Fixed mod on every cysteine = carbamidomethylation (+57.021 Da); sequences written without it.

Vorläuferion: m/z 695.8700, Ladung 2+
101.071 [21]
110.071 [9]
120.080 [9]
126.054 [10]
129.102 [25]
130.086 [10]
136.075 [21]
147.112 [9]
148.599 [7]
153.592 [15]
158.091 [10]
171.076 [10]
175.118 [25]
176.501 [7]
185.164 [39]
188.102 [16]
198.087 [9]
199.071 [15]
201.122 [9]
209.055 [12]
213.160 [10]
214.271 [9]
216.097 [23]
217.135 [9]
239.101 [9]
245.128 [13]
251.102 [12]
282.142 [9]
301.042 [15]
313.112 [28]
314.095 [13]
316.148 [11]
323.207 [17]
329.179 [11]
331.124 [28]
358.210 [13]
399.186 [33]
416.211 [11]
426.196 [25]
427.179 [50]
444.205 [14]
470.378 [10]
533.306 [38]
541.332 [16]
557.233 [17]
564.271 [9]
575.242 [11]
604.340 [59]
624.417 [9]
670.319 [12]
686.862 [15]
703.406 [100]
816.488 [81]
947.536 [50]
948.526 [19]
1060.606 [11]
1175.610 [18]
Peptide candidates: {"QSDLMIVAGTVTR": 0.99}
Calculated mass: 1389.7286 Da | Mass error: -2.3 ppm | Intensity explained: 69% | Source protein: NADH-quinone oxidoreductase subunit B (nuoB, A0A0K2G7Q1) | Protein positions: 67-79 | Taxon: Nitrospira moscoviensis | Observed mass: 1389.725 Da
Interpreted peaks: 101.071: a1 | 158.091: y1-NH3 | 175.118: y1 | 185.164: IV-CO internal | 188.102: a2 | 198.087: b2-H2O | 199.071: b2-NH3 | 201.122: TV internal | 213.160: IV internal | 216.097: b2 | 313.112: b3-H2O | 314.095: b3-NH3 | 316.148: SDL internal | 329.179: VAGT internal | 331.124: b3 | 358.210: y3-NH3 | 416.211: a4 | 426.196: b4-H2O | 427.179: b4-NH3 | 444.205: b4 | 533.306: y5 | 557.233: b5-H2O | 575.242: b5 | 604.340: y6 | 670.319: b6-H2O | 686.862: parent-H2O^2 | 703.406: y7 | 816.488: y8 | 947.536: y9 | 1060.606: y10

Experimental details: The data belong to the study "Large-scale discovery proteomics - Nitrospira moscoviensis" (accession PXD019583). The sample analysed here came from Nitrospira moscoviensis. Conditions of this sample: run type: fraction series; strain: M-1; genome: NZ_CP011801.1; material: cells; medium: NOB mineral salts medium with nitrite; setting: membrane bioreactor, steady state; extract: soluble protein fraction, high pH reversed-phase fractionated; fraction: high pH fraction 5. Digested with trypsin. Acquired on Q Exactive.